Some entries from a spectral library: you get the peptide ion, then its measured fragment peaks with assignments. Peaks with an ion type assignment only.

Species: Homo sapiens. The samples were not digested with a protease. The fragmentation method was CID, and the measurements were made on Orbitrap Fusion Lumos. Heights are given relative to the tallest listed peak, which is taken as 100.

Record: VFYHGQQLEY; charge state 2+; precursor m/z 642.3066
(243.134, 4) <int. LE>
(293.113, 17) <y2-H2O>
(311.123, 6) <y2>
(478.738, 3) <b8-NH3^2>
(487.248, 11) <b8^2>
(529.261, 4) <b4-H2O>
(534.258, 3) <y4-H2O>
(542.764, 12) <b9-H2O^2>
(543.258, 21) <b9-NH3^2>
(551.770, 100) <b9^2>
(732.344, 8) <b6>
(860.406, 17) <b7>
(973.489, 46) <b8>
(1037.473, 3) <y8>
(1102.530, 32) <b9>
Certainty: secure, 99%

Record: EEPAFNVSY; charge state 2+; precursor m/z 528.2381
(182.081, 77) <y1>
(269.113, 72) <y2>
(368.181, 61) <y3>
(482.225, 64) <y4>
(556.240, 19) <b5-H2O>
(574.249, 64) <b5>
(629.294, 8) <y5>
(688.294, 73) <b6>
(787.363, 100) <b7>
(797.385, 8) <y7>
(856.387, 23) <b8-H2O>
(874.390, 63) <b8>
Certainty: secure, 99%